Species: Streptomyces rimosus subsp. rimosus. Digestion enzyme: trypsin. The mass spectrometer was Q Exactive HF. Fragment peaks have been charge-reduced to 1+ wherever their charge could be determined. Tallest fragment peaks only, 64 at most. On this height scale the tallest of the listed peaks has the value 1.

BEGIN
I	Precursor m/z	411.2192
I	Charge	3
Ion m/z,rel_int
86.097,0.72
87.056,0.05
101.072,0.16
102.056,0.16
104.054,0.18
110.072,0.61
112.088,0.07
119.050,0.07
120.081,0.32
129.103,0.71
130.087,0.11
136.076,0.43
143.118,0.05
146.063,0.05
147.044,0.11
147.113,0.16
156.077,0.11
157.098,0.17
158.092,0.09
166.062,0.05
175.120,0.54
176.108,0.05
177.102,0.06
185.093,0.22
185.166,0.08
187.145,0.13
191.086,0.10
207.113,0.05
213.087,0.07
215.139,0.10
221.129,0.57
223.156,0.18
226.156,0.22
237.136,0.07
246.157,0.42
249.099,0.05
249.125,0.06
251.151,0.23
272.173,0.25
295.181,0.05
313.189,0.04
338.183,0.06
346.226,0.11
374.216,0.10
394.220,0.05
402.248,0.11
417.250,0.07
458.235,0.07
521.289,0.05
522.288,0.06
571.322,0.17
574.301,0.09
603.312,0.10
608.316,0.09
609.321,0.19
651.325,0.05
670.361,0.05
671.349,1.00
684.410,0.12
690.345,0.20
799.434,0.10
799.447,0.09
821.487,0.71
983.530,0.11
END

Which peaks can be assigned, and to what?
[(175.120, "y1 +R"), (402.248, "y3 +VQ"), (574.301, "y5 +GD"), (671.349, "y6 +P"), (799.447, "y7 +K"), (983.530, "y9 +SP"), (249.125, "b2 +TF"), (158.092, "y1-NH3"), (221.129, "a2"), (295.181, "SPK-H2O internal"), (313.189, "SPK internal"), (101.072, "imm. Q"), (112.088, "imm. R-NH3"), (120.081, "imm. F")]

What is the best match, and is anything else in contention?
TFSPKPGDVQR, almost certain, 99%

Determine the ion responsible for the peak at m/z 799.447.
m/z 799.447 is due to y7, that is, the last 7 residues (KPGDVQR), charge 1+.

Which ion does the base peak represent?
Assignment for m/z 671.349: y6, i.e. the last 6 residues (PGDVQR), charge 1+.

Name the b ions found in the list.
b2.

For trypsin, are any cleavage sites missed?
There are none.